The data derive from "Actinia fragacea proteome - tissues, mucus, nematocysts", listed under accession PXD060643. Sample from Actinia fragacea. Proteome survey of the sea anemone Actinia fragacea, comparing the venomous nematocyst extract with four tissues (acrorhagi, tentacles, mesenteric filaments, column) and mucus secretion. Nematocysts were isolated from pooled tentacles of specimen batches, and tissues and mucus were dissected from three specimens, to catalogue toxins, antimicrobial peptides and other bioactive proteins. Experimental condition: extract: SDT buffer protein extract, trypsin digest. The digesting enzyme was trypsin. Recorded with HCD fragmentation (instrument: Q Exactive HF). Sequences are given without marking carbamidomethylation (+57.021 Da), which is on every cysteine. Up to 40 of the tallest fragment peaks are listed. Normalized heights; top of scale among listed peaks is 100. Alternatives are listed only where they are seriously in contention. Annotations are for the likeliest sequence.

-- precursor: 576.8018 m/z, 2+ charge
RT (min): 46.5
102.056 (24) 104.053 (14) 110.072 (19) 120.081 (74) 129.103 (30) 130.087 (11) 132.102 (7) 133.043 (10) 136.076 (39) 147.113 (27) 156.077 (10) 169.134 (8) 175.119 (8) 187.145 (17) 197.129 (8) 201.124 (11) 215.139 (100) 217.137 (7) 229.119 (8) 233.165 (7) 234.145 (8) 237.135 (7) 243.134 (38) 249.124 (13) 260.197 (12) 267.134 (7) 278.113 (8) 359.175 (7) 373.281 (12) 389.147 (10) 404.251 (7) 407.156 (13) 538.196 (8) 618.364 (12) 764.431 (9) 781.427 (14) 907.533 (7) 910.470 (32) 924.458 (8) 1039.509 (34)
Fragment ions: 147.113 is y1, 260.197 is y2, 373.281 is y3, 618.364 is y5, 781.427 is y6, 910.470 is y7, 1039.509 is y8, 243.134 is b2, 129.103 is y1-H2O, 130.087 is y1-NH3, 215.139 is a2, 278.113 is int YN, 359.175 is int NML, 389.147 is int EYN-H2O, 407.156 is int EYN, 538.196 is int EYNM, 102.056 is immonium E, 104.053 is immonium M, 136.076 is immonium Y
Top candidate: IEEYNMLLK [99%]
PTMs: none
Formula: C52H85N11O16S
Error: -0.5 ppm
Explained intensity: 63%
Protein: Alpha-2-macroglobulin receptor-associated protein-like (LOC116289409, A0A6P8H9I2)